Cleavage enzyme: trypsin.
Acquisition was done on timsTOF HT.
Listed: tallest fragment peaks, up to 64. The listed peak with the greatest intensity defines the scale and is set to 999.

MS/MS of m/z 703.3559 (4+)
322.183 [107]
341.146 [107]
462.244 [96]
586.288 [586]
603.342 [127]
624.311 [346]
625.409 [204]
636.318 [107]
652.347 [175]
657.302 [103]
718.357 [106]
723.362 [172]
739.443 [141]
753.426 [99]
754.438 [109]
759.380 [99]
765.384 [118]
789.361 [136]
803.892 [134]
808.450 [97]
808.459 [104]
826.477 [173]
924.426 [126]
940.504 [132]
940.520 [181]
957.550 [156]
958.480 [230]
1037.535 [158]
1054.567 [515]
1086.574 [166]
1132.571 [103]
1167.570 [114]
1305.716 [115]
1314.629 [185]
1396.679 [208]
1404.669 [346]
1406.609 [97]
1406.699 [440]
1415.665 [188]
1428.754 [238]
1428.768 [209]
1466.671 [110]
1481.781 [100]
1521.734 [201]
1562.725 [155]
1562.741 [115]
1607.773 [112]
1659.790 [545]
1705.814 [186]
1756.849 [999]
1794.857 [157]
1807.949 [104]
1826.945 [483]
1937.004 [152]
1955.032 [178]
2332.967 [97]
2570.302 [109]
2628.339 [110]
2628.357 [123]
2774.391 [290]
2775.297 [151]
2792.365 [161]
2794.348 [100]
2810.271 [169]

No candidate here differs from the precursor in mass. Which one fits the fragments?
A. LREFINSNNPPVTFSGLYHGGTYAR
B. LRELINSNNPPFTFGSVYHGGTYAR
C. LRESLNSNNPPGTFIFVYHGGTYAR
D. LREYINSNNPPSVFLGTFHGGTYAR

LRELINSNNPPFTFGSVYHGGTYAR, listed as B. b and y ions matched: 3 for A, 14 for B, 2 for C and 1 for D.

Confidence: 99%
Peak assignments: 1756.849 [y16]; 586.288 [y16^3]; 1659.790 [y15]; 1054.567 [b9]; 624.311 [y6]; 625.409 [b5]; 1415.665 [y13]; 1314.629 [y12]; 940.520 [b8]; 826.477 [b7]; 1037.535 [b9-NH3]; 739.443 [b6]; 924.426 [y8]; 1562.741 [y14]; 1167.570 [y11]; 808.459 [b7-H2O]; 462.244 [b8-NH3^2]